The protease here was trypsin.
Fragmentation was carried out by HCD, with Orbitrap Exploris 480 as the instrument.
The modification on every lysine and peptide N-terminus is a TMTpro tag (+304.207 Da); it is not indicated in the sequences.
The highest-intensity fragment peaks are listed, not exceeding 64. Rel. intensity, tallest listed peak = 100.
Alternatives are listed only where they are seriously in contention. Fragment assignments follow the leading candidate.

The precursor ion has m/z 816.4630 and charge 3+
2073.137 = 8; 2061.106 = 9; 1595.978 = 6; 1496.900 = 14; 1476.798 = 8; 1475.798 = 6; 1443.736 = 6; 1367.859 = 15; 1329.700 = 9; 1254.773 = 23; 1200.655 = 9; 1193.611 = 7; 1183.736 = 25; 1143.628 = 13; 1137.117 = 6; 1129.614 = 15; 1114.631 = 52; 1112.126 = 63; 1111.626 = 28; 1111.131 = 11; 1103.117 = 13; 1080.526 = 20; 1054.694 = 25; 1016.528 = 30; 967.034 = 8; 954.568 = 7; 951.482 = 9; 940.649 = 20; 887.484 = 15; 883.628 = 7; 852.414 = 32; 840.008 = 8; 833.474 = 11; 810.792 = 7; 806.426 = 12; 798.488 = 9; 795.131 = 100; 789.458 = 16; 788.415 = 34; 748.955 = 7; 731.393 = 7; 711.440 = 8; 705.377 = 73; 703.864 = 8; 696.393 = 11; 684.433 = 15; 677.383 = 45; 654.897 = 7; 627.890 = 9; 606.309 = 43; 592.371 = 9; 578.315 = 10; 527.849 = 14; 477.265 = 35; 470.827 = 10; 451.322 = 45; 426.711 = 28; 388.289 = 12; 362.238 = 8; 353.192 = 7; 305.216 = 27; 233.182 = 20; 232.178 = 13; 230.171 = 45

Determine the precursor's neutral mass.
2446.367 Da, from (m/z − 1.00728) × 3.

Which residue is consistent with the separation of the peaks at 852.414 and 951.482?
The residue matching the gap of 99.068 is valine (V), residue mass 99.068.

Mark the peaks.
- intact tag, 305.216
- b(1), 362.238
- y(1), 451.322
- y(3)++, 470.827
- b(2), 477.265
- y(4)++, 527.849
- a(3), 578.315
- y(5)++, 592.371
- b(3), 606.309
- y(6)++, 627.890
- a(4), 677.383
- y(7)++, 684.433
- b(4), 705.377
- y(8)++, 748.955
- b(5)-CH4SO, 788.415
- precursor-CH4SO+++, 795.131
- y(9)++, 798.488
- precursor-NH3+++, 810.792
- b(5), 852.414
- y(2), 883.628
- b(6)-CH4SO, 887.484
- y(3), 940.649
- b(6), 951.482
- b(7)-CH4SO, 1016.528
- y(4), 1054.694
- b(7), 1080.526
- b(8)-CH4SO, 1129.614
- y(5), 1183.736
- b(8), 1193.611
- b(9)-CH4SO, 1200.655
- y(6), 1254.773
- b(10)-CH4SO, 1329.700
- y(7), 1367.859
- b(11)-CH4SO, 1443.736
- y(8), 1496.900
- y(9), 1595.978

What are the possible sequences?
GDEVM[Oxidation]VELAENGKK
Probability correct: 99%

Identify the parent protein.
Myosin-10 (Myh10, Q61879), residues 55 to 68.